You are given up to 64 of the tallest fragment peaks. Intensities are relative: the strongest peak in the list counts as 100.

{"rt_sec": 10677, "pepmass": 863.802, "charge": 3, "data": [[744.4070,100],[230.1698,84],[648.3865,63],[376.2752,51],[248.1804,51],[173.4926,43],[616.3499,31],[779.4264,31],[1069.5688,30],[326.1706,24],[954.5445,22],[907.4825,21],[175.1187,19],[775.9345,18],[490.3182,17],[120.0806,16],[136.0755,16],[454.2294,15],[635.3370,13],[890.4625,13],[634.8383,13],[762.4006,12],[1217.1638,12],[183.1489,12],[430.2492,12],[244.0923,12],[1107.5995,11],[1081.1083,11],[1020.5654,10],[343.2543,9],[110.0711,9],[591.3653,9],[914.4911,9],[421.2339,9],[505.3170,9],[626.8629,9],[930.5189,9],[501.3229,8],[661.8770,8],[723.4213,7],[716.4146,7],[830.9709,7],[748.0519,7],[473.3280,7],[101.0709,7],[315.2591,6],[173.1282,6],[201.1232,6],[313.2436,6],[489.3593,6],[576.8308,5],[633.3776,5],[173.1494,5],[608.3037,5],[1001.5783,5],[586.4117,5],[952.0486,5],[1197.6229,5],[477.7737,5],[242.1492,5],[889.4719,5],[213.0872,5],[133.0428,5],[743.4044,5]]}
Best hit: [TMT6plex]-LGTDQPLDQATISLQMGTNK[TMT6plex]
Confidence: 0.99
Share of listed intensity explained: 63% | Bonds covered: 15 of 19 | Observed mass: 2588.384 Da
Annotated peaks:
* 101.0709 = Imm-Q
* 173.1282 = int. IS-CO
* 201.1232 = int. IS
* 230.1698 = tag ion
* 242.1492 = int. LQ
* 244.0923 = int. DQ
* 315.2591 = a1
* 326.1706 = int. PLD
* 343.2543 = b1
* 376.2752 = y1
* 454.2294 = int. DQPL
* 473.3280 = a3
* 490.3182 = y2
* 501.3229 = b3
* 591.3653 = y3
* 616.3499 = b4
* 648.3865 = y4
* 716.4146 = a5
* 744.4070 = b5
* 762.4006 = y5-NH3
* 779.4264 = y5
* 889.4719 = y6-H2O
* 890.4625 = y6-NH3
* 907.4825 = y6
* 914.4911 = y15-H2O^2+
* 954.5445 = b7
* 1020.5654 = y7
* 1069.5688 = b8
* 1107.5995 = y8
* 1197.6229 = b9

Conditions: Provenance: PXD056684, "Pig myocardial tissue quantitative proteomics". Origin (species): Sus scrofa domesticus. Experimental condition: strain: Large White; material: myocardial tissue. The digestion used trypsin. For these measurements the instrument was Orbitrap Fusion and fragmentation was done by HCD.